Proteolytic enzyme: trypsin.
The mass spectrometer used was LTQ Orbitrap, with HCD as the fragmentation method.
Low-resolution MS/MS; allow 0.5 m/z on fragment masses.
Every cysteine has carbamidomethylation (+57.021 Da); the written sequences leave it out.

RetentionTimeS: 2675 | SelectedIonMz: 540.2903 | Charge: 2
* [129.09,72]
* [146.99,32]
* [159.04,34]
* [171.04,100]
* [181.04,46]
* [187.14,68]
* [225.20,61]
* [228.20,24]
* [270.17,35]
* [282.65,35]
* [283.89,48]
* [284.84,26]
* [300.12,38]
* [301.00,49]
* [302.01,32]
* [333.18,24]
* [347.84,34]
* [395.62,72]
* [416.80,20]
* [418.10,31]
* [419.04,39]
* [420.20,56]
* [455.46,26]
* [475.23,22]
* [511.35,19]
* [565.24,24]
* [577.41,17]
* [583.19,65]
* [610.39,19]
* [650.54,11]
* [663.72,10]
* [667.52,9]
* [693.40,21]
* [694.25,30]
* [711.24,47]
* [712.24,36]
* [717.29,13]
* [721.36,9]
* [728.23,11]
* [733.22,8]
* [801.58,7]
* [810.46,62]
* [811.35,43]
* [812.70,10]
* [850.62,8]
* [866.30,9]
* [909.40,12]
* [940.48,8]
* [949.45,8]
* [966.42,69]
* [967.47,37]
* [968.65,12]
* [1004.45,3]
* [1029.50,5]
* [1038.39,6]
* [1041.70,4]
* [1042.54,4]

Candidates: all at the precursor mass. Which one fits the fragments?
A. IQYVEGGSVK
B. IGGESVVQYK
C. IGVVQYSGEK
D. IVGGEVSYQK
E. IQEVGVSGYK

Candidate C. How many b and y ions match? 4 for A, 6 for B, 11 for C, 4 for D and 4 for E.

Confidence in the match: very high
Peak assignments: 146.99 is y1; 333.18 is y3; 420.20 is y4; 583.19 is y5; 711.24 is y6; 810.46 is y7; 909.40 is y8; 455.46 is y8(2+); 966.42 is y9; 171.04 is b2; 270.17 is b3; 129.09 is y1-H2O; 565.24 is y5-H2O; 949.45 is y9-NH3; 967.47 is y9 13C